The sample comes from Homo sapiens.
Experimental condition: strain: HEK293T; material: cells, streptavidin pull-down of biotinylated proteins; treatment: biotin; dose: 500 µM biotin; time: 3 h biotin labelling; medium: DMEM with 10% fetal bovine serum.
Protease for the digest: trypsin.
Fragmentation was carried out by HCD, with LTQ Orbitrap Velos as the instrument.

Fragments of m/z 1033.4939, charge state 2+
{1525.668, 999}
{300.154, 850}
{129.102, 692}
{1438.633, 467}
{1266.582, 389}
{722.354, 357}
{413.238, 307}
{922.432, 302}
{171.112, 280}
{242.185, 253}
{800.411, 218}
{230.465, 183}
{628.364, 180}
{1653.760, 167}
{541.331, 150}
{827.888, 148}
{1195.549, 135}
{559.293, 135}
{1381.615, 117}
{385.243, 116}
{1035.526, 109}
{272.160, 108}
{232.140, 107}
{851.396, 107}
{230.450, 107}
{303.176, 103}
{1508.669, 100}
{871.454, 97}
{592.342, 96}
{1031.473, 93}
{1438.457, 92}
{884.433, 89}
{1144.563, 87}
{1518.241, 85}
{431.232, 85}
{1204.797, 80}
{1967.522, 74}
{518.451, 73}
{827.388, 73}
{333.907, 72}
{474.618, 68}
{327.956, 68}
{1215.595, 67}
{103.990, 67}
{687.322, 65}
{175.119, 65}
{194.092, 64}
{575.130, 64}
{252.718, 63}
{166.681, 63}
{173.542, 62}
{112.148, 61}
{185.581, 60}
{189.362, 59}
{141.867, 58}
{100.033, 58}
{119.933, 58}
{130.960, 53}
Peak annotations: b2 (171.112); y1 (175.119); y2 (232.140); internal-LK (242.185); a3 (272.160); b3 (300.154); y3 (303.176); a4 (385.243); b4 (413.238); y4 (431.232); b5 (541.331); y5 (559.293); b6 (628.364); y6 (722.354); b8 (800.411); y15 2+ (827.388); y7 (851.396); b9 (871.454); y8 (922.432); b10 (1031.473); y9 (1035.526); b11 (1144.563); y10 (1195.549); b12 (1215.595); y11 (1266.582); y12 (1381.615); y13 (1438.633); y14 (1525.668); y15 (1653.760)
Best match: IGELKSGDAC[Carbamidomethyl]IAEYQQAGR [probable, 90%]
Modifications: carbamidomethylation on C10; Formula: C86H140N26O31S; Calculated monoisotopic mass: 2064.9899 Da; Error: -8.0 ppm; Explained intensity: 69%; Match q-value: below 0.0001; Protein: Bifunctional ligase/repressor BirA (birA, P06709); Location: 98-116; Protein's organism: Escherichia coli; Observed mass: 2064.973 Da